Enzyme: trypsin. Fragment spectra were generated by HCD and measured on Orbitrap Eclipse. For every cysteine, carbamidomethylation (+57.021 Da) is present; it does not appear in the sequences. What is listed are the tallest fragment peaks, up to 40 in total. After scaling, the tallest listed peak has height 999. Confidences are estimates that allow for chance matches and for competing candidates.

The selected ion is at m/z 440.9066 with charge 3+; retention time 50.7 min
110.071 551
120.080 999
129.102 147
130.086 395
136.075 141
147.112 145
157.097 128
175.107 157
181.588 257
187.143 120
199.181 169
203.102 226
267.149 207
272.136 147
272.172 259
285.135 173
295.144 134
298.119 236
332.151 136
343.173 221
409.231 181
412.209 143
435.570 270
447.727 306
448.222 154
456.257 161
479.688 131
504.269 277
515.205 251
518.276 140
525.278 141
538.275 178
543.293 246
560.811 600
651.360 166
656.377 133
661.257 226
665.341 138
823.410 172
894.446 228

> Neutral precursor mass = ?
1319.698 Da, i.e. (m/z − 1.00728) × 3.

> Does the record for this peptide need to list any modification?
No, nothing to report.

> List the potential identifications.
RDAISIFHYAK
Match probability: 99%

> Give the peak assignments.
imm(H) at 110.071 | imm(F) at 120.080 | y1-H2O at 129.102 | y1-NH3 at 130.086 | imm(Y) at 136.075 | y1 at 147.112 | b2 at 272.136 | b3 at 343.173 | b4 at 456.257 | y4 at 518.276 | b5-H2O at 525.278 | b5 at 543.293 | b6 at 656.377 | y5 at 665.341

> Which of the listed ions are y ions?
y1, y4 and y5.

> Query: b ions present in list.
b2, b3, b4, b5 and b6.

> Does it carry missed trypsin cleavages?
Missed sites: 1, after R1.

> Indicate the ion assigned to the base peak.
mz=120.080; ion=imm(F); description=the immonium ion of phenylalanine